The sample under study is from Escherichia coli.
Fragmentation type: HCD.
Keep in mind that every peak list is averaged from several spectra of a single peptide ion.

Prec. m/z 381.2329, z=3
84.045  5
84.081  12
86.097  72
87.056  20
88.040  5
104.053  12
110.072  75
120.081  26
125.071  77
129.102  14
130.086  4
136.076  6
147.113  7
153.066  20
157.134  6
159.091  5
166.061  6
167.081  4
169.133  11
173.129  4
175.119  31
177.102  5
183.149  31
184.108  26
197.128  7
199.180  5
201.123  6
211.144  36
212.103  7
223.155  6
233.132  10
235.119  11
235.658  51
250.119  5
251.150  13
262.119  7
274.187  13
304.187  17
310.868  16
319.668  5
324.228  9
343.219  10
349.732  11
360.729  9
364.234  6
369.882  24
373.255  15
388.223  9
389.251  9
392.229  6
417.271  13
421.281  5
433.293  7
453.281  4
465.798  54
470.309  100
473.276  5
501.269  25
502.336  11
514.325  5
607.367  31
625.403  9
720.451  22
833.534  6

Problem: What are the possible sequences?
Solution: NPPLLHPVVR
Reliability: near certain
Close rivals: none close

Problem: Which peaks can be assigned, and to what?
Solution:
86.097 imm. L/I
87.056 a1
110.072 imm. H
169.133 int. PV-CO
175.119 y1
183.149 int. PL-CO
184.108 a2
197.128 int. PV
211.144 int. PL
212.103 b2
223.155 int. LH-CO
235.119 int. HP
235.658 y4^2
251.150 int. LH
274.187 y2
304.187 y5^2
310.868 y8^3
324.228 int. PLL
343.219 y9^3
360.729 y6^2
364.234 int. LLH
373.255 y3
417.271 y7^2
421.281 int. PPLL
453.281 y4-NH3
465.798 y8^2
470.309 y4
514.325 y9^2
607.367 y5
720.451 y6
833.534 y7